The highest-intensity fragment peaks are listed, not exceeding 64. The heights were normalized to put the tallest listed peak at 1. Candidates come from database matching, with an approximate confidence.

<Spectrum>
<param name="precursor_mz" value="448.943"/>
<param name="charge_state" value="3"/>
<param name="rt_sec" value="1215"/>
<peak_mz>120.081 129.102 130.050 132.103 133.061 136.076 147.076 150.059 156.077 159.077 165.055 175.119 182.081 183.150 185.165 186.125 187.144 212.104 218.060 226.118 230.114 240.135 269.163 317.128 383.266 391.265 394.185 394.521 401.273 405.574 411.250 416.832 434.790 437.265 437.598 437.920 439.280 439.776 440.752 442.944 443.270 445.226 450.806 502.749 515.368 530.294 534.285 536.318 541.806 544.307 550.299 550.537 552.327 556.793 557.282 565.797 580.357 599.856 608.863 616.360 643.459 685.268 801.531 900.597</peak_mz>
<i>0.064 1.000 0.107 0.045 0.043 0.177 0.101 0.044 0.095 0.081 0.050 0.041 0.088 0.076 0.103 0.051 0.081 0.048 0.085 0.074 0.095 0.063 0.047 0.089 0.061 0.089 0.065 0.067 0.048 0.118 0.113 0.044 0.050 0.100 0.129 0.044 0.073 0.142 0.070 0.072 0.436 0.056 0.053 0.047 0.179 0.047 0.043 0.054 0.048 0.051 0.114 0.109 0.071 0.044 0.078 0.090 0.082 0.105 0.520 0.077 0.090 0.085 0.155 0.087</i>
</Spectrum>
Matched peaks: 132.103: y1 | 186.125: b2 | 317.128: int GC[+57.0215]V | 401.273: y7++ | 442.944: prec-H2O+++ | 443.270: prec-NH3+++ | 445.226: b4 | 450.806: y8++ | 515.368: y4 | 580.357: y10++ | 599.856: y11-H2O++ | 608.863: y11++ | 643.459: y5 | 801.531: y7 | 900.597: y8
Plausible peptides:
  KGC[+57.0215]VVGTKKRVL, confident
Modifications: carbamidomethylation on C3
Bond coverage: 7 of 11
Protein: Large ribosomal subunit protein uL3 (RPL3, P39023)
Residues: 334-345
Neutral mass: 1343.807 Da
Residues whose order the peaks leave open: C3-V4, G6-T7, K9-V11

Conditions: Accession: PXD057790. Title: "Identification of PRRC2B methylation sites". Sample from Homo sapiens. Experimental condition: strain: HEK 293T; extract: chymotrypsin digest. Proteins were proteolysed with chymotrypsin. Which instrument and fragmentation? Q Exactive and HCD.